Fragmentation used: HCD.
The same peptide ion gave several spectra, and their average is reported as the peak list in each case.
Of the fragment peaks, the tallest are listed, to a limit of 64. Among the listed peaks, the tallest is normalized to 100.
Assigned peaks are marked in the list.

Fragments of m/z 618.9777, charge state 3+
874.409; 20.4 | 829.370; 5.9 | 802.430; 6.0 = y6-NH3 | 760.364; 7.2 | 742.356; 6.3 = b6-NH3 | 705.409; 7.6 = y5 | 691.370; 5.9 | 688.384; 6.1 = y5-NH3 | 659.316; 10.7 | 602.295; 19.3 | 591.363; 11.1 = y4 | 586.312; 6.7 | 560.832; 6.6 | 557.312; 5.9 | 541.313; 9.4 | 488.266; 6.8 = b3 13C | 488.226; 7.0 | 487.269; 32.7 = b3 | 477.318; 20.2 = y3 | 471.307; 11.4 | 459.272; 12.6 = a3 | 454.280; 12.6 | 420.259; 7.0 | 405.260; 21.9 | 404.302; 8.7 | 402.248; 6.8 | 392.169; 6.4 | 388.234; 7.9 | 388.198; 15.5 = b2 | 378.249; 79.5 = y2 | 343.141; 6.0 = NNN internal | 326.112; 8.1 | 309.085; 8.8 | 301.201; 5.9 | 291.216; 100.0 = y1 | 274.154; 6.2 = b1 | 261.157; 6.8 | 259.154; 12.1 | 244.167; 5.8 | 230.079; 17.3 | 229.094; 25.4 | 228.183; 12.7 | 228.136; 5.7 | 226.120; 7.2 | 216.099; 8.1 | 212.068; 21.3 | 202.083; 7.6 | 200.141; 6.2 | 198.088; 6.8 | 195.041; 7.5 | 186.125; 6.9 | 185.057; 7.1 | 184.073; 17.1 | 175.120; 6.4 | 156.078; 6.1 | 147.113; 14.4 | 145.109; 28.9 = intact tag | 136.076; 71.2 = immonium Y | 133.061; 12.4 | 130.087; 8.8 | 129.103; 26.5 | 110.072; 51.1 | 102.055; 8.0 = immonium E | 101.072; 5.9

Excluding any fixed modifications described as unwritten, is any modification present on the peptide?
Yes, namely an iTRAQ 4-plex tag on the N-terminus and an iTRAQ 4-plex tag on K14.

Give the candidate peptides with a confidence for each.
(+144.10)-ENVNGTNYNNNVSK(+144.10)
ID confidence: confident

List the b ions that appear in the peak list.
b1, b2 and b3.

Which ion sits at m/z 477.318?
Ion y3 is the peak at m/z 477.318: the last 3 residues (VSK), charge 1+.

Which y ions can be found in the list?
y1, y2, y3, y4 and y5.